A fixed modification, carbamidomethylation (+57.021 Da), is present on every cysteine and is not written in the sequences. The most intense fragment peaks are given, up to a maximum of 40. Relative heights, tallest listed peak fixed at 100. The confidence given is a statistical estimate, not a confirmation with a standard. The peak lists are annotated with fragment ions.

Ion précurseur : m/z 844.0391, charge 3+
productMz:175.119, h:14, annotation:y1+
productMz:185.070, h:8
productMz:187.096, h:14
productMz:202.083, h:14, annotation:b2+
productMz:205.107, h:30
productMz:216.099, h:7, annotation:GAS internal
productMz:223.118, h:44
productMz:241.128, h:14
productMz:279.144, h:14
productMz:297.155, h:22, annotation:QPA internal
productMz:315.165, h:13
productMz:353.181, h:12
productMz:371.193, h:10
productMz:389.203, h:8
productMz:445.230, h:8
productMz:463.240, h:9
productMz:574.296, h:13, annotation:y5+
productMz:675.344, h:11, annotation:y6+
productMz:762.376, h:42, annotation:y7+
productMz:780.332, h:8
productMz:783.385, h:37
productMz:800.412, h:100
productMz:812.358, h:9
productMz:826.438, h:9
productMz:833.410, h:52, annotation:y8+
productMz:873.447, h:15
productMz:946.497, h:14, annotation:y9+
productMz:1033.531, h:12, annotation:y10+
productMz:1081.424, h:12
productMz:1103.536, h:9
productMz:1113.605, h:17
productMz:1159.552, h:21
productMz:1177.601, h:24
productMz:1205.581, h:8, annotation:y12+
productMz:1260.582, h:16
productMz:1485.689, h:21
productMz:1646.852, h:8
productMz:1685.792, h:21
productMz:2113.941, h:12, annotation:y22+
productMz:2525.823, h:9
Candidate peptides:
1. SNSQPASHGASGDEGDSLASTNSTPR: fairly confident, 90%
Modifications: none | Molecular formula: C98H156N34O45 | Calculated mass: 2529.0964 Da | Protein: Uncharacterized protein (LOC112288657, A0A2K1JV93) | Residues: 44-69 | Measured neutral mass: 2529.095 Da

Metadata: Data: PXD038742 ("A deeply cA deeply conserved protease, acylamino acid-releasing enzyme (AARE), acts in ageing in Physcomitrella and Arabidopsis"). The sample: organism: Physcomitrella patens. Enzymatic digestion was performed using trypsin. Recorded on Q Exactive.